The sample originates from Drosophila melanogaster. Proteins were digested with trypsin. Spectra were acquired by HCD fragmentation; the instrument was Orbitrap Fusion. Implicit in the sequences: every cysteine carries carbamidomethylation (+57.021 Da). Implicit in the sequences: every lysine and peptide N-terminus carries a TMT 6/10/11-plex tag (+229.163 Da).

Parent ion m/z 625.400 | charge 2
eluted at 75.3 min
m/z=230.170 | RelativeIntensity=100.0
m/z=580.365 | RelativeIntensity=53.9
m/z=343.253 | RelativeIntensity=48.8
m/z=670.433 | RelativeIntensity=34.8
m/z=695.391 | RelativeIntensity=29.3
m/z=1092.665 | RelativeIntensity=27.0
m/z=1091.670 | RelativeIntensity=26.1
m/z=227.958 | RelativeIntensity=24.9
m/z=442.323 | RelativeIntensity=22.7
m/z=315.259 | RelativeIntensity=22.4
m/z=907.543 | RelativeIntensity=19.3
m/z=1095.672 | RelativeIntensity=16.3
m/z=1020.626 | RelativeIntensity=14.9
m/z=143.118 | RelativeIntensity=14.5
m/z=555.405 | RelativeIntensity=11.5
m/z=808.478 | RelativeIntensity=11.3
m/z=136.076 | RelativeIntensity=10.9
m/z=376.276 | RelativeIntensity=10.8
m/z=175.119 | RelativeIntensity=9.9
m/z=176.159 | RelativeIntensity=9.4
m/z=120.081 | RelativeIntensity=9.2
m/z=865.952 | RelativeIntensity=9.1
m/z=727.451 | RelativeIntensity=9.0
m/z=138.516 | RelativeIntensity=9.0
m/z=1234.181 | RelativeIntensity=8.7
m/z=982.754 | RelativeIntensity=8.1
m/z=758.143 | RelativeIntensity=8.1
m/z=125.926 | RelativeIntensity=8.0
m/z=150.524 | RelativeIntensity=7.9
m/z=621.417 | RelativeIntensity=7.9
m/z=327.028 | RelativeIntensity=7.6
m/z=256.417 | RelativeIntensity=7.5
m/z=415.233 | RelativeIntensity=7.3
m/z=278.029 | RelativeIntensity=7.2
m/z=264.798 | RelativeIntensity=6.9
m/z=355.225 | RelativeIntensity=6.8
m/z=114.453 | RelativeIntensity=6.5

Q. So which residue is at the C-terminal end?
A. Lysine, i.e. K.

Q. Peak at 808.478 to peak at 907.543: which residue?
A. Difference 99.065, in line with valine (V) (residue mass 99.068).

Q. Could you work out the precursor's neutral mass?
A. 1248.785 Da. Working: subtract the proton mass 1.00728 from the m/z, then multiply by 2.

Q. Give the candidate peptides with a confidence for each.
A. LVLDGFK (almost certain, 99%)

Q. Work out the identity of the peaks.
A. 376.276: y1+ | 580.365: y3+ | 695.391: y4+ | 808.478: y5+ | 907.543: y6+ | 343.253: b1+ | 442.323: b2+ | 555.405: b3+ | 670.433: b4+ | 727.451: b5+ | 315.259: a1+ | 120.081: immonium F | 230.170: whole tag

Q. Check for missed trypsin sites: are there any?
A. It has none.